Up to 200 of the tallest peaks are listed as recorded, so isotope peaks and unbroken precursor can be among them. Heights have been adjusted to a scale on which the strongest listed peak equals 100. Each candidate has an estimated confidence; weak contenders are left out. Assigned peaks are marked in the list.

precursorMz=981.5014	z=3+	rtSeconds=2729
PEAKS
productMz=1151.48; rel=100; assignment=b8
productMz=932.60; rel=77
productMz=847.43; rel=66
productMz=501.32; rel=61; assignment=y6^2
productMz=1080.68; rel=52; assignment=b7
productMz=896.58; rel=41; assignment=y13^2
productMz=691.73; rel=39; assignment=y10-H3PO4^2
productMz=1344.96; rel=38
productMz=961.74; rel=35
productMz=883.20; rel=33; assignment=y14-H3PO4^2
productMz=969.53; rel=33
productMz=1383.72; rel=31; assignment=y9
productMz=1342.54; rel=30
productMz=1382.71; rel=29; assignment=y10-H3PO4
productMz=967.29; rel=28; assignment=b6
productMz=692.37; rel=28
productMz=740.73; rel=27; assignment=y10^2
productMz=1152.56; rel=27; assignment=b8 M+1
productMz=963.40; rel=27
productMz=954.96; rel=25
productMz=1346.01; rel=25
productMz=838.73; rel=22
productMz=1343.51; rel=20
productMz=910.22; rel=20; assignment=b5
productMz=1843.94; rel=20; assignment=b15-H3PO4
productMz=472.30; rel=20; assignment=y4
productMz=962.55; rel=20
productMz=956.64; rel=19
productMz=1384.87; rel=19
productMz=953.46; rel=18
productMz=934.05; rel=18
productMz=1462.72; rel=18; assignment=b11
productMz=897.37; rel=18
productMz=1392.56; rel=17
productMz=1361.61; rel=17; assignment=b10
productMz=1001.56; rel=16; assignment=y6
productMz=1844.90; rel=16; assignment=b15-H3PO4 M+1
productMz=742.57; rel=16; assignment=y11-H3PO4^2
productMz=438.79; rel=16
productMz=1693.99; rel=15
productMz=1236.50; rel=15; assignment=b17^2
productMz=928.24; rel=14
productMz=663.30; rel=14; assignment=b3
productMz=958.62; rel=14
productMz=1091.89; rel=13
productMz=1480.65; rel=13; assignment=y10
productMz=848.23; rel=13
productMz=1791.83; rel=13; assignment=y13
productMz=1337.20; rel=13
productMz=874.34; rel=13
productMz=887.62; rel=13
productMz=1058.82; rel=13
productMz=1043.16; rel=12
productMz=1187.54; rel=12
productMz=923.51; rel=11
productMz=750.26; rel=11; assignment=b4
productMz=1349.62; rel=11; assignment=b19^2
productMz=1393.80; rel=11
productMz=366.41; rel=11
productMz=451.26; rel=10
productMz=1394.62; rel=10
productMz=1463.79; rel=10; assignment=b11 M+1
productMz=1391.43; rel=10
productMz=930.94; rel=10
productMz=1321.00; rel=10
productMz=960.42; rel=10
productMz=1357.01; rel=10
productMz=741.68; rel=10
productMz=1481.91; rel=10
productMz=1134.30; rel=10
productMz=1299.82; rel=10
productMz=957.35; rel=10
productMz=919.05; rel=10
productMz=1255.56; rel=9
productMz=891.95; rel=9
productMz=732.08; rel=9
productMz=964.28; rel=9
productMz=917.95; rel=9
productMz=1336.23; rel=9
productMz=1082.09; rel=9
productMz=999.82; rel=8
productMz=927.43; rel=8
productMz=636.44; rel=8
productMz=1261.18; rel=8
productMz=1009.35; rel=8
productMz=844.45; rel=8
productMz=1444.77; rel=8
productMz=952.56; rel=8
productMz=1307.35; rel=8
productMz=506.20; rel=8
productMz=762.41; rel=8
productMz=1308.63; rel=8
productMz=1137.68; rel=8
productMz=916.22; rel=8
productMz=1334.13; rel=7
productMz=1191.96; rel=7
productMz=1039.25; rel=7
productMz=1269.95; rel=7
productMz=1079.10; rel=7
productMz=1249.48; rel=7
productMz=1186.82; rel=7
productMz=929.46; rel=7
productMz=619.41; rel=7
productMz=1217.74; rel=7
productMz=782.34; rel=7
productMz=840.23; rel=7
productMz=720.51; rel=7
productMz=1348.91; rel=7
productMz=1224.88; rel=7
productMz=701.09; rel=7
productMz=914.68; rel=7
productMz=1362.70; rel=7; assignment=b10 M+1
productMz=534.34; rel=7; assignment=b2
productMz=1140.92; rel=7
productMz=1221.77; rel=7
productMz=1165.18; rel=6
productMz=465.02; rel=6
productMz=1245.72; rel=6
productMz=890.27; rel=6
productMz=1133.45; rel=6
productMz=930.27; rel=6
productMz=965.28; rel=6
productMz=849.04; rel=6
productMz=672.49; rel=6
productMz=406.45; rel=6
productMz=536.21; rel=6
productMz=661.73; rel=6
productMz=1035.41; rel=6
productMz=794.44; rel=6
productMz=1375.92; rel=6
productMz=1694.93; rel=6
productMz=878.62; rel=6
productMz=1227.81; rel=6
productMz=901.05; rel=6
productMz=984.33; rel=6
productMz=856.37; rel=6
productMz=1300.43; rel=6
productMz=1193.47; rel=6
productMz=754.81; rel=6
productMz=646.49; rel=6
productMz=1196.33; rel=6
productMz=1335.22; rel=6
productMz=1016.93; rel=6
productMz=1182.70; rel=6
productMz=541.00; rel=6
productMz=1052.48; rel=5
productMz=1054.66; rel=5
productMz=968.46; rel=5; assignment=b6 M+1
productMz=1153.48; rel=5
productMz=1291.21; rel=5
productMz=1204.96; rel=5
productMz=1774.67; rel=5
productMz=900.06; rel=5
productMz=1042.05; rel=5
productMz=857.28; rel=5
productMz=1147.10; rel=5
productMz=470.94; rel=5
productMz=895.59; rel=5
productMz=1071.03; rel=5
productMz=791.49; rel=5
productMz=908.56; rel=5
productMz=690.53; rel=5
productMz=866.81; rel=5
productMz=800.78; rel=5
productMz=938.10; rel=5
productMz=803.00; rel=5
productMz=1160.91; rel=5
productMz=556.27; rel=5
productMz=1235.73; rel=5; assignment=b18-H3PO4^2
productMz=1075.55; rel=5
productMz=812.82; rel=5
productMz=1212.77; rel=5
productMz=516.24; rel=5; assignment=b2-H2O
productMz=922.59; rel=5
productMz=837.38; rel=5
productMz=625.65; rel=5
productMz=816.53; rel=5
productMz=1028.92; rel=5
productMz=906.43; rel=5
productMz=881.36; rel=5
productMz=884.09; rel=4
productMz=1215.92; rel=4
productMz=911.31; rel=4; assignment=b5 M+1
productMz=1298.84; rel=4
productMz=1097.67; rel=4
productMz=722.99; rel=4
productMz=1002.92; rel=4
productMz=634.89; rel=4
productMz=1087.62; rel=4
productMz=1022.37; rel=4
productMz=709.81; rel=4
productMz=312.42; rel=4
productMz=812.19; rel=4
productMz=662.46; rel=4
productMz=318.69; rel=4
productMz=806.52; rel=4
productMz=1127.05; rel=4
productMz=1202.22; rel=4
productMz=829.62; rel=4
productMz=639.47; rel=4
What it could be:
1) [+304.2071]-TQESC[+57.0215]GIAPLTPSQS[+79.9663]PK[+304.2071]PEAR: 90%
2) [+304.2071]-TQESC[+57.0215]GIAPLTPS[+79.9663]QSPK[+304.2071]PEAR: 10%
The doubt is over which residue is modified.
Modified residues: a TMTpro tag on the N-terminus, carbamidomethylation on C5, phosphorylation on S15 and a TMTpro tag on K17
Formula: C110[13C]14H207N30[15N]4O43PS
Monoisotopic mass: 2941.4866 Da
Precursor mass error: -1.4 ppm
Cleavages seen: 13 of 20
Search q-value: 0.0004
Protein match: Heat shock 70 kDa protein 12B (Hspa12b, Q9CZJ2)
Protein positions: 32-52
Organism: Mus musculus
Order not fixed by the main ion series: T1-Q2, P9-L10, S13-S15, P16-K17, P18-E19, A20-R21

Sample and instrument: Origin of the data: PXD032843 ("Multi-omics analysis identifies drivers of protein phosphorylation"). The specimen is from Mus musculus. Digest: trypsin. Fragmentation method: CID. Fragments were measured at unit resolution, so match them within 0.5 m/z.